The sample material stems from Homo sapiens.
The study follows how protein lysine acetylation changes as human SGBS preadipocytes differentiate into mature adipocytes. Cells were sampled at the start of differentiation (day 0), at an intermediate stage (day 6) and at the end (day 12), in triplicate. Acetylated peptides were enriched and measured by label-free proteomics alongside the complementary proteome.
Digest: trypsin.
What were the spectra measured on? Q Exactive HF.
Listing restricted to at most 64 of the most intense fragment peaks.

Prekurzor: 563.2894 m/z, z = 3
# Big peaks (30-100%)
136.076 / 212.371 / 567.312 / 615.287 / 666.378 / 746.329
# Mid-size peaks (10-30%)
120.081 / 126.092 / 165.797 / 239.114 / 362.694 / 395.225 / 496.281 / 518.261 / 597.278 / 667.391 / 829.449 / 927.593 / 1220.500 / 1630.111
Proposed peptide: HTVGGYMLYVATTFK
Match confidence: 99%
Mods: none
Formula: C79H118N18O21S
Theoretical neutral mass: 1686.8440 Da
Precursor mass error: +1.4 ppm
Explained intensity: 62%
Cleavages seen: 8 of 14
Species: Homo sapiens
Assignments:
* 120.081 = immonium F
* 136.076 = immonium Y
* 239.114 = b2
* 395.225 = y3
* 496.281 = y4
* 567.312 = y5
* 597.278 = b6-H2O
* 615.287 = b6
* 666.378 = y6
* 746.329 = b7
* 829.449 = y7